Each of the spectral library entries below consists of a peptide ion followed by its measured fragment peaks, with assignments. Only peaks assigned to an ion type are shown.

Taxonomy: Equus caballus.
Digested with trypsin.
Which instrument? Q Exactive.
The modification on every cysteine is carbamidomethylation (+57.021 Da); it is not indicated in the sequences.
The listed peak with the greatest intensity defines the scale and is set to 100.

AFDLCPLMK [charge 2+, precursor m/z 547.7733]
130.09 12 y1-NH3
133.04 20 imm. C(cam)
147.11 16 y1
183.15 17 int PL-CO
191.12 100 a2
201.12 10 int DL-CO
211.14 24 int PL
219.11 22 b2
229.12 4 int DL
235.11 6 int FD-CO
258.09 4 int CP
260.14 5 y2-H2O
263.10 13 int FD
274.12 4 int LC
278.15 22 y2
334.14 15 b3
342.18 7 int PLM
371.17 23 int LCP
389.15 13 int DLC
391.24 5 y3
486.20 5 int DLCP
488.29 37 y4
502.22 3 int CPLM
631.29 3 y5-NH3
648.32 12 y5
761.41 6 y6
876.43 12 y7
Confidence: high

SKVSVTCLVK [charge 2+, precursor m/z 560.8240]
130.09 23 y1-NH3
133.04 7 imm. C(cam)
147.11 34 y1
198.12 38 b2-H2O
199.11 9 b2-NH3
216.13 100 b2
228.17 5 y2-H2O
246.18 16 y2
270.15 5 int SVT-H2O
287.21 8 a3
288.16 6 int SVT
297.19 30 b3-H2O
315.20 41 b3
343.14 7 int VTC-H2O
359.27 13 y3
361.15 7 int VTC
373.19 10 int CLV
375.17 26 int TCL
387.22 6 int VSVT
448.19 11 int SVTC
474.24 14 int VTCL
519.30 18 y4
620.34 25 y5
719.41 11 y6
806.45 66 y7
905.51 50 y8
Confidence: high

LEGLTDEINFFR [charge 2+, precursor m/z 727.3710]
143.12 27 int GL-CO
158.09 20 y1-NH3
171.11 18 int GL
175.12 72 y1
187.07 16 int EG
215.14 100 a2
243.13 68 b2
300.16 75 b3
322.19 8 y2
583.30 22 y4
696.38 32 y5
825.43 39 y6
940.45 37 y7
1041.50 57 y8
1211.61 53 y10
Confidence: high